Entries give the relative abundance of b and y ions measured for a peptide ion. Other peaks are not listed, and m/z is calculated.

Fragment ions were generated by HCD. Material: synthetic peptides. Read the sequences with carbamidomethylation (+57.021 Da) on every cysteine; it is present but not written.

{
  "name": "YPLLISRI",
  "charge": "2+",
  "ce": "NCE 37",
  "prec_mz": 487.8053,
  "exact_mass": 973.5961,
  "msms": [[261.12,13,"b2"],[288.20,2,"y2"],[374.21,3,"b3"],[375.24,22,"y3"],[406.27,7,"y7(2+)"],[487.29,1,"b4"],[488.32,59,"y4"],[601.40,100,"y5"],[714.49,64,"y6"],[811.54,18,"y7"]]
}

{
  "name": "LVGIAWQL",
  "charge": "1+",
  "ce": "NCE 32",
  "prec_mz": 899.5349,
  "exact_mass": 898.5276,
  "msms": [[213.16,37,"b2"],[260.16,57,"y2"],[270.18,100,"b3"],[383.27,23,"b4"],[446.24,39,"y3"],[454.30,37,"b5"],[517.28,6,"y4"],[640.38,35,"b6"],[687.38,4,"y6"],[768.44,23,"b7"]]
}

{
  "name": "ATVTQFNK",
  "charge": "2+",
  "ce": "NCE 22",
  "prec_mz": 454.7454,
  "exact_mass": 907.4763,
  "msms": [[147.11,6,"y1"],[173.09,53,"b2"],[261.16,7,"y2"],[272.16,3,"b3"],[319.17,2,"y5(2+)"],[368.70,32,"y6(2+)"],[373.21,6,"b4"],[408.22,11,"y3"],[419.23,13,"y7(2+)"],[501.27,3,"b5"],[536.28,19,"y4"],[637.33,94,"y5"],[648.34,1,"b6"],[736.40,100,"y6"],[762.38,1,"b7"],[837.45,8,"y7"]]
}

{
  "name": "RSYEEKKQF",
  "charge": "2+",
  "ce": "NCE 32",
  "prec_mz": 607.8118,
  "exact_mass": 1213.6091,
  "msms": [[294.14,18,"y2"],[422.24,17,"y3"],[461.24,24,"b7(2+)"],[525.27,100,"b8(2+)"],[536.25,18,"b4"],[665.29,30,"b5"],[793.38,62,"b6"],[921.48,75,"b7"]]
}

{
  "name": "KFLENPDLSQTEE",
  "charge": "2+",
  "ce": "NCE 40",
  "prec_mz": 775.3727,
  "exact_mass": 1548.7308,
  "msms": [[148.06,85,"y1"],[276.17,24,"b2"],[277.10,13,"y2"],[378.15,24,"y3"],[389.25,33,"b3"],[518.30,44,"b4"],[632.34,63,"b5"],[844.42,100,"b7"],[957.50,33,"b8"],[1044.54,13,"b9"]]
}

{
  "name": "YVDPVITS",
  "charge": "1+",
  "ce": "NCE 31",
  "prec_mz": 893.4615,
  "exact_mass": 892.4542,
  "msms": [[207.10,11,"y2"],[263.14,22,"b2"],[320.18,17,"y3"],[378.17,100,"b3"],[475.22,69,"b4"],[516.30,62,"y5"],[574.29,96,"b5"],[631.33,7,"y6"],[687.37,49,"b6"],[788.42,10,"b7"]]
}